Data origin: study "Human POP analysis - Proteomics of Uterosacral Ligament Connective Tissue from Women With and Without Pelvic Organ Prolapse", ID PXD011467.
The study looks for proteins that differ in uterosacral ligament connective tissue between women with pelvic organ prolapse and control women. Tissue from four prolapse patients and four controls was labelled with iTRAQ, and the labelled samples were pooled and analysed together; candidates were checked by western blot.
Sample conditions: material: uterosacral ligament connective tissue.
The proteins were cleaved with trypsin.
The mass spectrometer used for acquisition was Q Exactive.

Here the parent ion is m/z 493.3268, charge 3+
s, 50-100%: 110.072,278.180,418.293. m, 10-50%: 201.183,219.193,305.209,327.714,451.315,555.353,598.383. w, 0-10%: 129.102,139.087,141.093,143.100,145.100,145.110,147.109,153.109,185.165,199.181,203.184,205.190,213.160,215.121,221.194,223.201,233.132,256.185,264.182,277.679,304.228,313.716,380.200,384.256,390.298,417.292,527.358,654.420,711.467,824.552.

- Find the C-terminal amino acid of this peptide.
  K (lysine).

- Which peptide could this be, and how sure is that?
  * (itraq8)-LHVLLFK(itraq8) (confidence 0.99)

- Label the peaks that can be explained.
  110.07: imm H | 185.17: internal VL-CO | 213.16: internal VL | 278.18: b2²⁺ | 305.21: cleaved tag | 327.71: b3²⁺ | 384.26: b4²⁺ | 390.30: a1 | 418.29: b1 | 451.32: y1 | 527.36: a2 | 555.35: b2 | 598.38: y2 | 654.42: b3 | 711.47: y3 | 824.55: y4

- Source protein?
  Caveolae-associated protein 3 (CAVIN3, Q969G5), residues 122 to 128.